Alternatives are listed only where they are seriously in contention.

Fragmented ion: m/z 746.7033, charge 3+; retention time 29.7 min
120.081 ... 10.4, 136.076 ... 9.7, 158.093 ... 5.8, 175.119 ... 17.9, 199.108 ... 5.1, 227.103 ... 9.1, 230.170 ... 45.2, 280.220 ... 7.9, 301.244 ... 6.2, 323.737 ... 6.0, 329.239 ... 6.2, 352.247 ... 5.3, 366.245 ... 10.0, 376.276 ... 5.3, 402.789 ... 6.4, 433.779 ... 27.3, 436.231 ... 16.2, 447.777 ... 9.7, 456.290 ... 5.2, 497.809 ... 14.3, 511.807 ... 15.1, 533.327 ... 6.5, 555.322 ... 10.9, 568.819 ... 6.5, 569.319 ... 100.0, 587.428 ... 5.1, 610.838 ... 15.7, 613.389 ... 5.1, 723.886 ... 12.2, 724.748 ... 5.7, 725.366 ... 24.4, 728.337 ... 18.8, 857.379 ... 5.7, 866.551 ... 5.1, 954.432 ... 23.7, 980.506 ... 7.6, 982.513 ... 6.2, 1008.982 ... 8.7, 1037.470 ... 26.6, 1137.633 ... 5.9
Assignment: (tmt)-K(tmt)SGYQDM(ox)PEYENFR
Posterior probability: 99%
Not ruled out: none found
Modifications: a TMT 6/10/11-plex tag on the N-terminus, a TMT 6/10/11-plex tag on K1 and oxidation on M7 | Calculated monoisotopic mass: 2237.0829 Da | Intensity explained: 67% | Cleavages seen: 10 of 13 | Source protein: Protein transport protein Sec23A (Sec23a, Q01405) | Organism: Mus musculus | Measured neutral mass: 2237.088 Da | Residues whose order the peaks leave open: S2-G3, Y10-E11, N12-F13
Ion assignments:
Imm-F: 120.081
Imm-Y: 136.076
y1-NH3: 158.093
y1: 175.119
internal PE-CO: 199.108
internal PE: 227.103
tag ion: 230.170
b3 2+: 366.245
y3: 436.231
b4 2+: 447.777
b5 2+: 511.807
b6 2+: 569.319
b1: 587.428
p-CH4SO 3+: 725.366
y5: 728.337
y6: 857.379
y7: 954.432
y8-CH4SO: 1037.470
b6: 1137.633

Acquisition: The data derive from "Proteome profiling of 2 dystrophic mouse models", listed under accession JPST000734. The sample is from Mus musculus. Sample conditions: strain: C57BL/6 background; material: tibialis anterior muscle; health: mixed: healthy and Duchenne muscular dystrophy models; time: 16 weeks of age; multiplexed genotypes: wild type, mdx, mdx52 (3 mice each); fraction: IEF fraction 70. The peptides result from digestion with trypsin. MS instrument: Q Exactive | fragmentation: HCD.